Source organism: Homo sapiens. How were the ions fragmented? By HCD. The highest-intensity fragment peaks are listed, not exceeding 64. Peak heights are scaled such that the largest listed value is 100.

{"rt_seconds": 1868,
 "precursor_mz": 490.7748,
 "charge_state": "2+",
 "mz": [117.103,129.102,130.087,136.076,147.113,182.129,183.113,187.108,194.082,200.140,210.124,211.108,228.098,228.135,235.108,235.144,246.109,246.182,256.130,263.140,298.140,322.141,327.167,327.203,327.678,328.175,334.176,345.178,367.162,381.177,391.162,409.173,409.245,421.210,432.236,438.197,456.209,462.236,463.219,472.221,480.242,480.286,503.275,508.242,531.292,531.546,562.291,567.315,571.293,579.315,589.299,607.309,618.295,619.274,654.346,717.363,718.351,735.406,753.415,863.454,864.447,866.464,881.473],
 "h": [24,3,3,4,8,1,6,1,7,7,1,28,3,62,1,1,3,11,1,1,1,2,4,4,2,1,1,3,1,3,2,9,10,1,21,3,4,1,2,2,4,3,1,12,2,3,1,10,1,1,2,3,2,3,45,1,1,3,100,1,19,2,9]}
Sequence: VQVSSAYVK (confidence 0.99)
Elemental formula: C44H73N11O14 | Error: +1.2 ppm | Intensity explained: 78% | Cleavages seen: 8 of 8 | Protein's organism: Homo sapiens | Observed mass: 979.535 Da | Order not shown by the fragments: none
Fragment annotation:
y1 +K	147.11
y2 +V	246.18
y3 +Y	409.25
y4 +A	480.29
y5 +S	567.32
y6 +S	654.35
y6^2	327.68
y7 +V	753.42
y8 +Q	881.47
b2 +VQ	228.14
b3 +V	327.20
y1-18	129.10
y1-17	130.09
y7-18	735.41
y8-17	864.45
y8-18^2	432.24
b2-18	210.12
b2-17	211.11
b7-18	717.36
a2	200.14
int. VS	187.11
int. SSA-18	228.10
int. AY	235.11
int. YV-28	235.14
int. SSA	246.11
int. YV	263.14
int. SAY	322.14
int. AYV	334.18
int. VSSA	345.18
int. SSAY	409.17
int. SAYV	421.21
imm(Y)	136.08